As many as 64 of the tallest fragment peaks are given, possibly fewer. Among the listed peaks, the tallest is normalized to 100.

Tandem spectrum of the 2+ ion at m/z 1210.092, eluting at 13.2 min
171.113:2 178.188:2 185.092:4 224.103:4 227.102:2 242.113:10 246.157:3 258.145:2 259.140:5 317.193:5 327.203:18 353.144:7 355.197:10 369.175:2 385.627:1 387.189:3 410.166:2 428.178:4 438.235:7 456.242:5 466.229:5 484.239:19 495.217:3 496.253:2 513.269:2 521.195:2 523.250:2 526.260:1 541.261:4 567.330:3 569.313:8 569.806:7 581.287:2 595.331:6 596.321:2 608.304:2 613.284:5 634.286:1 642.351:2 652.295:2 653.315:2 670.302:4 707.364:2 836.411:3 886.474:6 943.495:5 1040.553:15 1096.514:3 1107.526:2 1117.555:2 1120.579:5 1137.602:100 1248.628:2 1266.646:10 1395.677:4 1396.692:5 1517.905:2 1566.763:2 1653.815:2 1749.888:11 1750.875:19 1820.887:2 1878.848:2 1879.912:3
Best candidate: GEPSGIEPSGLEEPPGPFVPEAAR
ID confidence: confident
Modified residues: none
Matched intensity: 69%
Cleavages seen: 12 of 23
Measured neutral mass: 2418.169 Da
Ions assigned:
171.113 2 internal GI
178.188 2 none
185.092 4 internal PS
224.103 4 internal PSG-H2O
227.102 2 internal EP
242.113 10 internal PSG
246.157 3 y2
258.145 2 internal SGI
259.140 5 none
317.193 5 y3
327.203 18 none
353.144 7 b4-H2O
355.197 10 internal PSGI
369.175 2 internal PEAA
385.627 1 none
387.189 3 internal SGIE
410.166 2 b5-H2O
428.178 4 b5
438.235 7 none
456.242 5 none
466.229 5 none
484.239 19 internal PSGIE
495.217 3 none
496.253 2 internal PPGPF
513.269 2 a6
521.195 2 none
523.250 2 b6-H2O
526.260 1 y5-NH3
541.261 4 b6
567.330 3 none
569.313 8 none
569.806 7 none
581.287 2 none
595.331 6 none
596.321 2 none
608.304 2 none
613.284 5 internal PSGLEE
634.286 1 none
642.351 2 y6
652.295 2 b7-H2O
653.315 2 none
670.302 4 b7
707.364 2 none
836.411 3 none
886.474 6 y8
943.495 5 y9
1040.553 15 y10
1096.514 3 none
1107.526 2 none
1117.555 2 none
1120.579 5 y11-NH3
1137.602 100 y11
1248.628 2 y12-H2O
1266.646 10 y12
1395.677 4 y13
1396.692 5 y13 M+1
1517.905 2 none
1566.763 2 none
1653.815 2 none
1749.888 11 y17
1750.875 19 none
1820.887 2 none
1878.848 2 none
1879.912 3 none

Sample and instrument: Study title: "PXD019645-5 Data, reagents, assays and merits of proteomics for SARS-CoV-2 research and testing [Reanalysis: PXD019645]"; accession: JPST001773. The protease used was trypsin. The instrument was Orbitrap Fusion Lumos.